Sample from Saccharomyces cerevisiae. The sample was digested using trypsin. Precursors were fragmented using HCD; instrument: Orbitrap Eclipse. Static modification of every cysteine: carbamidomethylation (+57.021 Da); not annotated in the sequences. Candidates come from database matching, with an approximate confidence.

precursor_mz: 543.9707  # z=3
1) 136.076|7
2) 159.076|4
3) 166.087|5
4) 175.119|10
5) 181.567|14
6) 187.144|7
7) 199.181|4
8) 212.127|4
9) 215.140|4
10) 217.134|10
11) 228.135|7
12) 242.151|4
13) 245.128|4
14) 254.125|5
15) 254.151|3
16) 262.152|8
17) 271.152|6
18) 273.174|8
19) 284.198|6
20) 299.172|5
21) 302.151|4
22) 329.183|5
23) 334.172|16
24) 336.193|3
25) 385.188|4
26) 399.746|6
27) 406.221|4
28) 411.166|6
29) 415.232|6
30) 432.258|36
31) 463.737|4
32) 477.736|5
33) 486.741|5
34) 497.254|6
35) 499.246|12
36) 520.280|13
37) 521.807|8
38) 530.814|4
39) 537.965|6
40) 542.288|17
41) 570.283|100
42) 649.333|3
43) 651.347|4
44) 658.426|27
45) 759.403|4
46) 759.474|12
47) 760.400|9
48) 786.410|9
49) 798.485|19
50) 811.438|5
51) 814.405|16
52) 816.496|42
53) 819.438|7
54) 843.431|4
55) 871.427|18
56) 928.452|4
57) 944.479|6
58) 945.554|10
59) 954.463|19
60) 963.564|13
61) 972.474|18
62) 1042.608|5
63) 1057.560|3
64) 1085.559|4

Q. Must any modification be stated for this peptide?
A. Yes. What should be reported: acetylation on K12.

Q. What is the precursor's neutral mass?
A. 1628.890 Da, calculated as (m/z − 1.00728) × 3.

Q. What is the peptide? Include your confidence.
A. NRPMAPFGTIIK[+42.0106]SR (0.99)

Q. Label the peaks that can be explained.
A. [(570.283, "b5"), (816.496, "y7"), (432.258, "y3"), (658.426, "y5"), (798.485, "y7-H2O"), (954.463, "b9-H2O"), (871.427, "b8"), (972.474, "b9"), (542.288, "a5"), (334.172, "b6++"), (814.405, "b7"), (963.564, "y8"), (759.474, "y6"), (499.246, "b4"), (175.119, "y1"), (945.554, "y8-H2O"), (786.410, "a7"), (521.807, "y9-H2O++"), (273.174, "y4++"), (262.152, "y2"), (187.144, "int(TI-CO)"), (415.232, "y3-NH3"), (271.152, "b2"), (399.746, "y7-H2O++"), (284.198, "int(IK[+42.0106])"), (944.479, "a9"), (537.965, "precursor-H2O+++"), (486.741, "b9++"), (477.736, "b9-H2O++"), (1042.608, "y9-H2O"), (254.125, "b2-NH3"), (530.814, "y9++"), (159.076, "int(GT)"), (245.128, "y2-NH3"), (1085.559, "b10"), (302.151, "int(PFG)"), (843.431, "a8"), (215.140, "int(TI)"), (1057.560, "a10")]

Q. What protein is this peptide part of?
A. Pore and endoplasmic reticulum protein of 33 kDa (PER33, Q12144), residues 6 to 19.

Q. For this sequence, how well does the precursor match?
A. Theoretical m/z 543.9680; mass error +5.0 ppm.

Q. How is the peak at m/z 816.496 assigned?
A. m/z 816.496, ion y7, the last 7 residues (GTIIKSR), charge 1+.

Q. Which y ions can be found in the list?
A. y1, y2, y3, y4, y5, y6, y7, y8 and y9.